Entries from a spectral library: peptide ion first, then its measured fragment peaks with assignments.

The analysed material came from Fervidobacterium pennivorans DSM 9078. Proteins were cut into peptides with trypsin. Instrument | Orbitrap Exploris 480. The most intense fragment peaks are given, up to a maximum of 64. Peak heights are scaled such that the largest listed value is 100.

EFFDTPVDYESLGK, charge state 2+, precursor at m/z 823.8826
(120.081,99) F immonium
(129.102,6) y1-H2O
(130.086,2) y1-NH3
(136.076,4) Y immonium
(147.112,5) y1
(169.133,7) internal PV-CO
(186.091,3)
(186.123,3) y2-H2O
(189.087,3) internal DT-CO
(197.128,3) internal PV
(203.118,4)
(204.134,17) y2
(217.080,19) internal DT
(226.542,23)
(226.572,10)
(231.113,21)
(235.109,5) internal FD-CO
(249.123,81) a2
(259.108,13) b2-H2O
(263.102,28) internal FD
(267.148,5) internal FF-CO
(277.118,37) b2
(295.144,3) internal FF
(312.155,12) internal PVD
(317.218,6) y3
(346.138,9) internal FDT-H2O
(364.149,13) internal FDT
(378.178,4)
(404.250,20) y4
(406.174,8) b3-H2O
(408.140,3) internal DYE
(410.171,3) internal FFD
(413.203,3) internal DTPV
(447.229,3)
(475.198,9)
(493.201,5)
(504.256,12) y9++
(510.220,2)
(521.203,5) b4-H2O
(533.290,11) y5
(539.217,3) b4
(545.772,4) y10-H2O++
(554.779,4) y10++
(576.257,3)
(603.285,4) y11-H2O++
(604.257,11) internal PVDYE
(622.251,10) b5-H2O
(640.261,3) b5
(673.284,6)
(691.292,10) internal PVDYES
(696.354,20) y6
(776.378,4)
(786.367,4)
(811.381,24) y7
(910.455,9) y8
(989.491,5) y9-H2O
(1007.502,100) y9
(1108.549,19) y10
(1205.549,5)
(1223.580,20) y11
(1352.621,3)
(1353.636,3)
(1370.648,14) y12
(1371.635,9)
Chance of being right: 99%

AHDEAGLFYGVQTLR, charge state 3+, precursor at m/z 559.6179
(120.081,100) F immonium
(120.091,6)
(129.102,34) internal GV-CO
(130.086,4)
(132.102,4)
(133.043,15)
(135.039,4)
(136.075,92) Y immonium
(143.117,5) internal GL-CO
(147.112,5)
(148.061,5)
(157.096,6) internal GV
(157.133,5)
(171.112,4) internal GL
(175.118,24) y1
(179.047,5)
(185.129,4)
(187.142,3) internal TL-CO
(199.180,6)
(201.123,12)
(209.103,9) b2
(211.144,4)
(212.102,4)
(215.138,4) internal TL
(226.552,34)
(227.175,7)
(228.133,6) internal VQ
(243.134,4)
(271.179,4) y2-NH3
(276.101,6)
(283.144,8) internal FY-CO
(288.201,7) y2
(297.154,6)
(311.141,4) internal FY
(315.164,4)
(324.131,4) b3
(389.252,8) y3
(453.168,4) b4
(472.322,9)
(517.308,25) y4
(524.207,6) b5
(531.263,5)
(581.227,23) b6
(587.350,11)
(616.377,11) y5
(623.285,3)
(645.336,10)
(666.320,14) a7
(673.399,62) y6
(694.314,36) b7
(696.329,4)
(701.864,4)
(750.409,14)
(799.447,6)
(801.449,9)
(808.389,4)
(813.386,7) a8
(814.405,4)
(836.459,35) y7
(841.382,18) b8
(847.438,5)
(864.458,35)
(960.494,4)
(977.537,4)
Chance of being right: 99%

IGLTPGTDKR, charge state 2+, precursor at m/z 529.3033
(120.081,20)
(129.102,24)
(130.086,4)
(133.043,16)
(136.076,10)
(143.118,8) a2
(147.113,6)
(169.133,4)
(170.092,11)
(171.113,20) b2
(171.149,7)
(173.128,4)
(175.119,21) y1
(185.165,6)
(187.144,22)
(197.129,7)
(199.053,5)
(200.139,10)
(201.123,5)
(215.139,19)
(216.080,44)
(218.096,13)
(221.128,7)
(226.552,7)
(228.134,5)
(246.093,10)
(249.123,12)
(254.149,7) internal GLT-H2O
(255.145,9)
(264.083,20)
(272.163,17) internal GLT
(284.197,12) b3
(292.078,12)
(303.214,37) y2
(325.187,7)
(337.185,27) y6++
(345.159,6)
(363.115,6)
(367.234,7) b4-H2O
(371.155,5) internal PGTD
(385.245,8) b4
(387.709,11) y7++
(468.293,28)
(472.762,4) y9++
(478.143,5)
(500.295,12)
(576.310,8) y5
(581.377,34)
(618.319,4)
(673.362,100) y6
(696.403,16)
(713.419,18)
(717.293,6)
(733.348,6)
(767.440,36)
(774.409,20) y7
(794.428,4)
(812.490,5)
(816.357,4)
(846.430,10)
(887.494,5) y8
(898.481,7)
(930.410,5)
(944.515,19) y9
Chance of being right: 99%

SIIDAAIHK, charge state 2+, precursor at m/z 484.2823
(120.081,19)
(128.107,5)
(129.102,80) y1-H2O
(130.086,11) y1-NH3
(136.076,32)
(141.102,10)
(143.118,4)
(147.113,18) y1
(156.077,3)
(157.133,7)
(169.097,6)
(173.128,100) a2
(175.119,16)
(177.102,6)
(183.149,4)
(185.165,28)
(187.108,10)
(198.087,4)
(199.070,4)
(201.123,26) b2
(213.160,7)
(215.139,9)
(216.097,6)
(226.118,4)
(226.560,6)
(227.066,4)
(229.118,4)
(235.108,8)
(240.134,7)
(243.134,5)
(245.075,6)
(249.160,7)
(258.108,4) internal DAA
(258.145,5)
(266.161,9) y2-H2O
(284.124,11)
(284.171,22) y2
(286.139,4)
(294.181,3)
(297.155,5)
(315.166,4)
(343.197,4)
(371.190,6) internal IDAA
(383.191,6)
(397.259,4) y3
(460.268,4)
(468.294,4) y4
(486.340,40)
(508.254,4)
(539.332,9) y5
(580.308,4)
(604.838,4)
(621.346,6)
(654.358,20) y6
(708.404,6)
(712.391,4)
(747.408,4)
(767.441,23) y7
(799.445,33)
(837.445,6)
(838.450,7)
(927.541,11)
(965.540,4)
(966.545,5)
Chance of being right: 99%